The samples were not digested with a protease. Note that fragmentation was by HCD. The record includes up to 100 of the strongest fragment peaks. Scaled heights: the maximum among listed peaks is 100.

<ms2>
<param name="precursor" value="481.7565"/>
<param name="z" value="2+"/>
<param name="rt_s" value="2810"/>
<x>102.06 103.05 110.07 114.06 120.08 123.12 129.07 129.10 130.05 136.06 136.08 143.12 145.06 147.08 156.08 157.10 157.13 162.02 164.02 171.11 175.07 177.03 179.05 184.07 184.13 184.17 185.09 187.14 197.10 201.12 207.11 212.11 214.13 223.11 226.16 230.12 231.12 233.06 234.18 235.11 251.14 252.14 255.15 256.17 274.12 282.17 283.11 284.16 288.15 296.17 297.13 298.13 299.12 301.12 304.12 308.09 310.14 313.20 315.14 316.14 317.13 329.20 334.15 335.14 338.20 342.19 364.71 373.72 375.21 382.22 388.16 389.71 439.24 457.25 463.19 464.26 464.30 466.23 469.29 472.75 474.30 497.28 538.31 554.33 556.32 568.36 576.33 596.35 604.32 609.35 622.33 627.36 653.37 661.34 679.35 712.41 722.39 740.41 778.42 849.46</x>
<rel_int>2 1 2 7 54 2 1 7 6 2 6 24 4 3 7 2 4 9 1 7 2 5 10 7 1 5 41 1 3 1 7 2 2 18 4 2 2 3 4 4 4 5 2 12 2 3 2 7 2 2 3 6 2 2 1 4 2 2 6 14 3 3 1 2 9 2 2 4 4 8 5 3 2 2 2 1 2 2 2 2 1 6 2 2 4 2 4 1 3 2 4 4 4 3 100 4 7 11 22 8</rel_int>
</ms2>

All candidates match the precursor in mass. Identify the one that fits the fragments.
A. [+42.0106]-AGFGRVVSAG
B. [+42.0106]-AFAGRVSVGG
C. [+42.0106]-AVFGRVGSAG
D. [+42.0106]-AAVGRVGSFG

D fits best. Matched b and y ions by option: 3 for A, 2 for B, 3 for C and 15 for D.

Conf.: very strong, 99%
Explained peaks: 114.06: b1 | 120.08: imm(F) | 143.12: internal AV-CO | 145.06: internal GS | 157.10: a2 | 171.11: internal AV | 185.09: b2 | 207.11: internal SF-CO | 214.13: internal GR | 223.11: y2 | 235.11: internal SF | 256.17: a3 | 284.16: b3 | 310.14: y3 | 313.20: internal VGR | 389.71: y8++ | 466.23: y5 | 469.29: a5 | 472.75: parent-H2O++ | 497.28: b5 | 568.36: a6 | 596.35: b6 | 604.32: y6-H2O | 622.33: y6 | 653.37: b7 | 661.34: y7-H2O | 679.35: y7 | 712.41: a8 | 722.39: b8-H2O | 740.41: b8 | 778.42: y8 | 849.46: y9